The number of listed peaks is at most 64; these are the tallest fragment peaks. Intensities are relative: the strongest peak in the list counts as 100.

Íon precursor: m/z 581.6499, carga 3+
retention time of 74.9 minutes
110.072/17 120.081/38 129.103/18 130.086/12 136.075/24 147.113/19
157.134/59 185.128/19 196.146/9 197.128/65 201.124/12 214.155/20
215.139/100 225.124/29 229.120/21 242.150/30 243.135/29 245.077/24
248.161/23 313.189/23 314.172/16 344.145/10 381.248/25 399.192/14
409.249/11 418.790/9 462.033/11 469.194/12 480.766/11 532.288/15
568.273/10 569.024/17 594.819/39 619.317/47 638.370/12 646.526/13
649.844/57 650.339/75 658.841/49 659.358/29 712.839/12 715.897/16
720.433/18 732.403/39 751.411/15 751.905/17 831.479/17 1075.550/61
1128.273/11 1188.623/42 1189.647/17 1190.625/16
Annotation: imm H 110.072, imm F 120.081, y1-H2O+ 129.103, y1-NH3+ 130.086, y1+ 147.113, internal LA-CO 157.134, internal LA 185.128, internal LS 201.124, internal IQ-CO 214.155, a2+ 215.139, b2-H2O+ 225.124, internal ID 229.120, internal IQ 242.150, b2+ 243.135, internal DE 245.077, y2+ 248.161, internal AIQ 313.189, b3+ 314.172, internal DEV 344.145, b4-H2O+ 409.249, y8++ 480.766, y4+ 532.288, y10++ 594.819, y5+ 619.317, y11-H2O++ 649.844, y11-NH3++ 650.339, y11++ 658.841, y6+ 732.403, y7+ 831.479, y9+ 1075.550, y10+ 1188.623
Proposed peptides:
#1 ELAIQIDEVLSHFTK [0.99]
Mods: none
Precursor error: +1.6 ppm
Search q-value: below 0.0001
Protein match: ATP-dependent RNA helicase DDX55 (DDX55, Q8NHQ9)
Residues: 93-107
Taxon: Homo sapiens

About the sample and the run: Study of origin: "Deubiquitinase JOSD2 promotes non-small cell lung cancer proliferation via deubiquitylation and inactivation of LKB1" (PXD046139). This sample is of Homo sapiens origin. Conditions of this sample: material: cell lysate affinity pull-down. The protease used was trypsin. Which instrument and fragmentation? Q Exactive Plus and HCD.